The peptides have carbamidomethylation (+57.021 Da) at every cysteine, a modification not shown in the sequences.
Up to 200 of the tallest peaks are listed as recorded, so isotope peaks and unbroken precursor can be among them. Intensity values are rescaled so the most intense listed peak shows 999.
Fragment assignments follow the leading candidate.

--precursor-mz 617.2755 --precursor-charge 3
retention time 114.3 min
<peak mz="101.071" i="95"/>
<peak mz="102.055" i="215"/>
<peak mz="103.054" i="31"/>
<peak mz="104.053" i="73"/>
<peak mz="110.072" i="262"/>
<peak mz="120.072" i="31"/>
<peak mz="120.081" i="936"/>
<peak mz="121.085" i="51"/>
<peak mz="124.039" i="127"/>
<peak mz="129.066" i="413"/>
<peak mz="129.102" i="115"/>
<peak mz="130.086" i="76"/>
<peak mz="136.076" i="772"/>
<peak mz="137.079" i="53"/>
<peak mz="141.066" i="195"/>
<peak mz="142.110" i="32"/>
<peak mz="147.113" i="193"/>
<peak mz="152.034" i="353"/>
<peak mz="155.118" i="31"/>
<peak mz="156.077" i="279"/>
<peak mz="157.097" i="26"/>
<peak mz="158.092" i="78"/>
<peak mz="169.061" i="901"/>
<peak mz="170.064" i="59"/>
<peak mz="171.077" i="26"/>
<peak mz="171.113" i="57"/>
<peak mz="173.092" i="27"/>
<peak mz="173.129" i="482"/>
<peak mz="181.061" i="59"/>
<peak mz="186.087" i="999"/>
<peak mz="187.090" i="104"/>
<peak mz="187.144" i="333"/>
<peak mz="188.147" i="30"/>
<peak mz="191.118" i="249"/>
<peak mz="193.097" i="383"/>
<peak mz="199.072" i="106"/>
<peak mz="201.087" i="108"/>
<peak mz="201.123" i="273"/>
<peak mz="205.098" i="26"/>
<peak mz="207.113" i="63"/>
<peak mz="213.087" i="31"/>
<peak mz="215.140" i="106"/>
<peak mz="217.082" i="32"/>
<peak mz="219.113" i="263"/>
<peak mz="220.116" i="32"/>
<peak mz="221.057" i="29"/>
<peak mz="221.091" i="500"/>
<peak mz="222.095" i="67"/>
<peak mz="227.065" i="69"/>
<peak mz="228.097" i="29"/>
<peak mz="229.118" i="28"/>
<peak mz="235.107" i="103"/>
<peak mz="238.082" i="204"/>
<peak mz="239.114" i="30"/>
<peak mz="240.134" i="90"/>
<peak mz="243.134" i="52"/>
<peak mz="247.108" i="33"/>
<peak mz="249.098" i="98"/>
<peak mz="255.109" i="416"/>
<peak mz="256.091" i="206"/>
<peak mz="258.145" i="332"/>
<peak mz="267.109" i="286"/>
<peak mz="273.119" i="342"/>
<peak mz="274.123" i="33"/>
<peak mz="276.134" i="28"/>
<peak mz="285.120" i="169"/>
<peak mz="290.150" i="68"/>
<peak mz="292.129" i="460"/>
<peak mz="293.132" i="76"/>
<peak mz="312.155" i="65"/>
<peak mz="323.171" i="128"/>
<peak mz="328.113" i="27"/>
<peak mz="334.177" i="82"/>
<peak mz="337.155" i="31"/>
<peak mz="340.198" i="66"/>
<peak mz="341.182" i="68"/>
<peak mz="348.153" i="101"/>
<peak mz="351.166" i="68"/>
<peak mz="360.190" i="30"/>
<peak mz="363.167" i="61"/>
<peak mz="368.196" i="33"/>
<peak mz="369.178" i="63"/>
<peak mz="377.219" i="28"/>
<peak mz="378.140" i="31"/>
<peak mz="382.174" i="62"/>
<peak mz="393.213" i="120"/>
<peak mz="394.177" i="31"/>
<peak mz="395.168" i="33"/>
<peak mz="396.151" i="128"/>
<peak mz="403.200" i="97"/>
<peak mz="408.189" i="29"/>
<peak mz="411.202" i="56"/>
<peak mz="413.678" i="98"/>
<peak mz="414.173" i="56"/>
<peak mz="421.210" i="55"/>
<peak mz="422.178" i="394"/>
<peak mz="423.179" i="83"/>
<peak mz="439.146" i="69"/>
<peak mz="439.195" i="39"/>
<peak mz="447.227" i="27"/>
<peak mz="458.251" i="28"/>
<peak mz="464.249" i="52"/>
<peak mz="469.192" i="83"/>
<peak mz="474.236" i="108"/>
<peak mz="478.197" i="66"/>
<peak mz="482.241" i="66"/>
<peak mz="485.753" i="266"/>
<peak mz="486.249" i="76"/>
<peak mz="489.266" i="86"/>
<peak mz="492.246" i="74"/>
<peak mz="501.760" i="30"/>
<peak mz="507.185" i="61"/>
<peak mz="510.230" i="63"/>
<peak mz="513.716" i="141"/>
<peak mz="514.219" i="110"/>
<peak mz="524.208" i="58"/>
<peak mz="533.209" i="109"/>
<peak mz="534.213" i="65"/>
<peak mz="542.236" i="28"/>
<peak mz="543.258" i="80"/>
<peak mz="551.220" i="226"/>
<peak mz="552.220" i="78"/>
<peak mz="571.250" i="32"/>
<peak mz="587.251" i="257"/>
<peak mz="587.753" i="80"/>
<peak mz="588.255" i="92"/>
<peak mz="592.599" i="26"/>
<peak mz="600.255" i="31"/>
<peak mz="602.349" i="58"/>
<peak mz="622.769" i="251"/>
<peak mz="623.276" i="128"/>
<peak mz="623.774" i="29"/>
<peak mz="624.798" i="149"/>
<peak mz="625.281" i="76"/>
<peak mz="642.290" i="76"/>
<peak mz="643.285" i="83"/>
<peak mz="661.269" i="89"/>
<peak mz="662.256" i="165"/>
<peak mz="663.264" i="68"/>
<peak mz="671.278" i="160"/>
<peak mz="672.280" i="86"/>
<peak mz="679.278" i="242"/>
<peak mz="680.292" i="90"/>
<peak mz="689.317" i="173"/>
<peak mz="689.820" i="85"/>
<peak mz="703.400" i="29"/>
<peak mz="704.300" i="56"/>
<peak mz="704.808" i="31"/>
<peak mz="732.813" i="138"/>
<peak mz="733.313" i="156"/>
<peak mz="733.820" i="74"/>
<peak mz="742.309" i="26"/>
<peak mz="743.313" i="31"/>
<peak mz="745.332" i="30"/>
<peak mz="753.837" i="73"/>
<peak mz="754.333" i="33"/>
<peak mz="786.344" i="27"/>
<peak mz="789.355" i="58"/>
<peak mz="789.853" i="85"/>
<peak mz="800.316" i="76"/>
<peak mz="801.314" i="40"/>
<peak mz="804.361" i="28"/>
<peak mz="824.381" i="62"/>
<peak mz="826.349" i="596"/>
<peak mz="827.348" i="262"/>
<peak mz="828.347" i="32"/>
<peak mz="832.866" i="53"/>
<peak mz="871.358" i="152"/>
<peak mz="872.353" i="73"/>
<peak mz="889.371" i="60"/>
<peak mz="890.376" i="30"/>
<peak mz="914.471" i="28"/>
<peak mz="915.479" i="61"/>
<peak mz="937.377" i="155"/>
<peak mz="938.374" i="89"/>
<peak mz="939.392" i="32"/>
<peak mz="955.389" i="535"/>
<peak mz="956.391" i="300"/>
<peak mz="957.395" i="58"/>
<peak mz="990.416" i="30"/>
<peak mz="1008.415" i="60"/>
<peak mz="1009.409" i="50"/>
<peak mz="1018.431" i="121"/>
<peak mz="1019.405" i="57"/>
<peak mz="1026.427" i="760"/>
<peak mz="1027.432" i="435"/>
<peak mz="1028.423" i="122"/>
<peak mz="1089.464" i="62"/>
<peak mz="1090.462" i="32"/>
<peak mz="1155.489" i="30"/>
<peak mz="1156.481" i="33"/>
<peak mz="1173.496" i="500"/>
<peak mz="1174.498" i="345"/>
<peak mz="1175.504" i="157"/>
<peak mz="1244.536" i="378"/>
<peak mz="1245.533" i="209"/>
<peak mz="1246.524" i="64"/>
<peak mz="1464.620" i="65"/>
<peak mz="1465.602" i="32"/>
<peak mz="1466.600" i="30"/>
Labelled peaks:
156.08: y1
285.12: y2
422.18: y3
551.22: y4
679.28: y5
826.35: y6
413.68: y6^2
955.39: y7
478.20: y7^2
1026.43: y8
513.72: y8^2
1173.50: y9
587.25: y9^2
1244.54: y10
622.77: y10^2
704.30: y11^2
1464.62: y12
732.81: y12^2
789.36: y13^2
832.87: y14^2
186.09: b2
273.12: b3
267.11: y2-H2O
533.21: y4-H2O
661.27: y5-H2O
662.26: y5-NH3
937.38: y7-H2O
469.19: y7-H2O^2
1008.42: y8-H2O
1155.49: y9-H2O
169.06: b2-NH3
255.11: b3-H2O
256.09: b3-NH3
368.20: b4-H2O
369.18: b4-NH3
158.09: a2
171.11: internal-LG
173.09: internal-AE-CO
173.13: internal-SL-CO
191.12: internal-AF-CO
193.10: internal-GY-CO
201.09: internal-AE
201.12: internal-SL
207.11: internal-YA-CO
219.11: internal-AF
221.09: internal-GY
235.11: internal-YA
240.13: internal-SLG-H2O
258.15: internal-SLG
276.13: internal-FQ
290.15: internal-AFA
292.13: internal-GYA
334.18: internal-LGY
348.15: internal-FAE
378.14: internal-EHE-H2O
382.17: internal-YAF
395.17: internal-QEH
396.15: internal-EHE
421.21: internal-SLGY
439.20: internal-GYAF
524.21: internal-QEHE
542.24: internal-FQEH
101.07: immonium Q
102.06: immonium E
110.07: immonium H
120.08: immonium F
136.08: immonium Y
121.09: immonium F isotope
137.08: immonium Y isotope
170.06: b2-NH3 isotope
187.09: b2 isotope
220.12: internal-AF isotope
222.10: internal-GY isotope
274.12: b3 isotope
293.13: internal-GYA isotope
423.18: y3 isotope
514.22: y8^2 isotope
534.21: y4-H2O isotope
552.22: y4 isotope
587.75: y9^2 isotope
588.26: y9^2 2nd isotope
623.28: y10^2 isotope
623.77: y10^2 2nd isotope
663.26: y5-NH3 isotope
704.81: y11^2 isotope
733.31: y12^2 isotope
733.82: y12^2 2nd isotope
789.85: y13^2 isotope
827.35: y6 isotope
828.35: y6 2nd isotope
938.37: y7-H2O isotope
956.39: y7 isotope
957.40: y7 2nd isotope
1027.43: y8 isotope
1174.50: y9 isotope
1175.50: y9 2nd isotope
1245.53: y10 isotope
Sequences that fit:
1. GQSLGYAFAEFQEHEH	0.99
PTMs: none
Chemical formula: C83H112N22O27
Monoisotopic mass: 1848.8067 Da
Matched intensity: 71%
Cleavages seen: 14 of 15
From protein: RNA-binding protein 28 (RBM28, Q9NW13)
Protein positions: 537-552
Species: Homo sapiens
Neutral mass: 1848.805 Da
Residues the ladder does not order: G1-Q2

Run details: Species: Homo sapiens. The sample: method: Q Exactive, LC-MS/MS. Fragmentation | HCD.